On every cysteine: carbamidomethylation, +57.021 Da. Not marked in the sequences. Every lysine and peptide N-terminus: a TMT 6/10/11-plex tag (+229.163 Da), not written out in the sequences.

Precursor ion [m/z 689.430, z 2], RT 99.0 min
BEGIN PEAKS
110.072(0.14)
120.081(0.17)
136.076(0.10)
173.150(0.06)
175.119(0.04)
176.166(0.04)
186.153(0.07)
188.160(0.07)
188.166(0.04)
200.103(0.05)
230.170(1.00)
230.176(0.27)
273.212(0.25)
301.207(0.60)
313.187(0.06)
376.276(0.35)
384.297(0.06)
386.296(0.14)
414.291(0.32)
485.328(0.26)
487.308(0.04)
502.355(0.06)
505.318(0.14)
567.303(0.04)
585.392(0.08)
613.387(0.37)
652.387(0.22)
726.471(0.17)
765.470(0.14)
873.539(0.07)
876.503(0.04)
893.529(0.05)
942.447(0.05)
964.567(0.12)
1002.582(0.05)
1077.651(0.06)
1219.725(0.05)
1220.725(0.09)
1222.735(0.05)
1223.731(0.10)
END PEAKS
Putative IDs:
  AIAQLFEK (prob. 99%)
Modified residues: only the fixed ones; Explained intensity: 78%; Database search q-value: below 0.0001; Protein: Tyrosine-protein phosphatase non-receptor type 12 (PTPN12, Q05209)
Fragment ions:
- 120.08: F immonium
- 200.10: int. AQ
- 230.17: tag ion
- 273.21: a1
- 301.21: b1
- 313.19: int. IAQ
- 376.28: y1
- 386.30: a2
- 414.29: b2
- 485.33: b3
- 487.31: y2-H2O
- 505.32: y2
- 585.39: a4
- 613.39: b4
- 652.39: y3
- 726.47: b5
- 765.47: y4
- 873.54: b6
- 876.50: y5-NH3
- 893.53: y5
- 964.57: y6
- 1002.58: b7
- 1077.65: y7

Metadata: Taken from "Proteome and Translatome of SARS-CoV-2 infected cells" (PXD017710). Sample organism: Homo sapiens. Experimental condition: run type: fraction series; material: cells; fraction: 7. Enzymatic digestion was performed using trypsin. Precursors were fragmented using HCD; instrument: Q Exactive HF.